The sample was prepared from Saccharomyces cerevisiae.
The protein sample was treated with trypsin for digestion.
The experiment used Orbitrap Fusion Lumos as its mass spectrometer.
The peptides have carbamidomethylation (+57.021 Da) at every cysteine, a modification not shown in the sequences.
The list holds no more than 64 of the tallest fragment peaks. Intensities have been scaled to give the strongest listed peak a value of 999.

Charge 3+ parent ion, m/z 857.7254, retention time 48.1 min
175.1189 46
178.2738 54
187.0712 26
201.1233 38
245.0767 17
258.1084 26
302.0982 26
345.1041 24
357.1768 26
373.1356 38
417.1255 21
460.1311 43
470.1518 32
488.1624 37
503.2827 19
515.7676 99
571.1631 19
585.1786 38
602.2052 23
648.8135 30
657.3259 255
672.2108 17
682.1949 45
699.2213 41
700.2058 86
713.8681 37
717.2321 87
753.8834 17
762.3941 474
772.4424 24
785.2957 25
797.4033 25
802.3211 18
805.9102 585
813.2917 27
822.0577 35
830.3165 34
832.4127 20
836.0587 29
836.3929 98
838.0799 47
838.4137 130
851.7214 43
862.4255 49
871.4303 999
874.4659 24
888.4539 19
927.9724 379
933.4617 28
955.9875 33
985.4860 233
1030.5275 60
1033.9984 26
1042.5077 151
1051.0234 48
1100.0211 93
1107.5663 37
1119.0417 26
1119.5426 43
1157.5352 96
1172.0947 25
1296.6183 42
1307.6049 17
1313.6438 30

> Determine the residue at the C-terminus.
Arginine [R].

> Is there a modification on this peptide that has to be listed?
Modifications to report: none.

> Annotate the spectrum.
[(175.12, "y1"), (772.44, "y6"), (1030.53, "y8"), (515.77, "y8^2"), (1313.64, "y11"), (657.33, "y11^2"), (713.87, "y12^2"), (762.39, "y13^2"), (805.91, "y14^2"), (871.43, "y15^2"), (927.97, "y16^2"), (985.49, "y17^2"), (1042.51, "y18^2"), (1100.02, "y19^2"), (1157.54, "y20^2"), (258.11, "b3"), (373.14, "b4"), (488.16, "b5"), (602.21, "b6"), (717.23, "b7"), (830.32, "b8"), (1296.62, "y11-NH3"), (648.81, "y11-NH3^2"), (753.88, "y13-NH3^2"), (797.40, "y14-NH3^2"), (862.43, "y15-H2O^2"), (1034.00, "y18-NH3^2"), (470.15, "b5-H2O"), (585.18, "b6-NH3"), (699.22, "b7-H2O"), (700.21, "b7-NH3"), (813.29, "b8-NH3"), (802.32, "a8"), (851.72, "prec-H2O^3"), (187.07, "int(GE)"), (245.08, "int(ED)"), (302.10, "int(GED)"), (345.10, "int(DDN)"), (417.13, "int(GEDD)"), (460.13, "int(DDND)")]

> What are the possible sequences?
AGEDDNDIMSPLPADEEAELQRR (confidence 0.99)